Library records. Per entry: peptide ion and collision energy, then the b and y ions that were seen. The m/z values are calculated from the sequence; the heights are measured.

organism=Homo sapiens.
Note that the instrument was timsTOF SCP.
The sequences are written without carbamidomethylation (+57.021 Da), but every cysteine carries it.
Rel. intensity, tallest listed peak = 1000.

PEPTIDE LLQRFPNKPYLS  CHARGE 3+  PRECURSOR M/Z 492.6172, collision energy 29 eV
#1 1121.6102/628 <y9>
#2 997.5942/297 <b8>
#3 965.5091/426 <y8>
#4 818.4407/142 <y7>
#5 681.8801/919 <y11²⁺>
#6 658.4035/149 <b5>
#7 629.3588/845 <b10²⁺>
#8 625.3380/852 <y10²⁺>
#9 607.3450/230 <y5>
#10 561.3087/986 <y9²⁺>
#11 547.8271/473 <b9²⁺>
#12 511.3351/953 <b4>
#13 479.2500/602 <y4>
#14 382.1973/1000 <y3>
#15 227.1754/683 <b2>
#16 219.1339/622 <y2>

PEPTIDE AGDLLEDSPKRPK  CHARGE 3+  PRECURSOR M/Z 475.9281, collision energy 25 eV
#1 1069.6000/167 <y9>
#2 827.4734/340 <y7>
#3 712.4464/568 <y6>
#4 677.8699/624 <y12²⁺>
#5 649.3591/580 <y11²⁺>
#6 625.4144/271 <y5>
#7 591.8457/562 <y10²⁺>
#8 535.3036/895 <y9²⁺>
#9 478.7616/173 <y8²⁺>
#10 470.2609/1000 <b5>
#11 357.1768/734 <b4>
#12 313.2108/661 <y5²⁺>
#13 244.0928/611 <b3>

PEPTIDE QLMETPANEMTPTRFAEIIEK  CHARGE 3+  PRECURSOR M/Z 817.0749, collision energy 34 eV
#1 1203.6732/194 <y10>
#2 1104.5374/384 <y19²⁺>
#3 1039.0172/472 <y18²⁺>
#4 974.4958/718 <y17²⁺>
#5 923.9720/1000 <y16²⁺>
#6 885.4135/148 <b8>
#7 839.9271/500 <y14²⁺>
#8 782.9056/528 <y13²⁺>
#9 718.3843/611 <y12²⁺>
#10 652.8641/597 <y11²⁺>
#11 603.2807/606 <b5>
#12 602.3402/491 <y10²⁺>
#13 502.3235/551 <y4>
#14 502.2330/504 <b4>
#15 389.2395/287 <y3>
#16 373.1904/667 <b3>
#17 276.1554/504 <y2>
#18 242.1499/426 <b2>

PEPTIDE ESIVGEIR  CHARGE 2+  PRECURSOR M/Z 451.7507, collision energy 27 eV
#1 773.4516/593 <y7>
#2 686.4196/116 <y6>
#3 615.2985/423 <b6>
#4 573.3355/423 <y5>
#5 474.2671/1000 <y4>
#6 429.2344/629 <b4>
#7 417.2456/614 <y3>
#8 288.2030/444 <y2>

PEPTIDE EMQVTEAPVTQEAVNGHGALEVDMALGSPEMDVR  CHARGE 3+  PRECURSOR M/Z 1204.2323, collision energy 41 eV
#1 1419.6606/67 <y13>
#2 1205.5653/1000 <y11>
#3 1003.4877/589 <y9>
#4 992.4668/873 <y19²⁺>
#5 890.4036/575 <y8>
#6 833.3822/620 <y7>
#7 789.3447/291 <b7>
#8 746.3502/321 <y6>
#9 718.3076/560 <b6>
#10 589.2650/470 <b5>
#11 520.2548/455 <y4>
#12 488.2173/627 <b4>
#13 389.1489/798 <b3>

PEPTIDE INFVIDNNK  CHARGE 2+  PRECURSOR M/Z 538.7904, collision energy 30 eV
#1 963.4894/575 <y8>
#2 849.4465/528 <y7>
#3 702.3821/439 <b6>
#4 702.3781/477 <y6>
#5 603.3097/1000 <y5>
#6 587.3552/388 <b5>
#7 490.2256/565 <y4>
#8 474.2711/374 <b4>
#9 375.2027/794 <b3>
#10 375.1987/472 <y3>
#11 261.1557/421 <y2>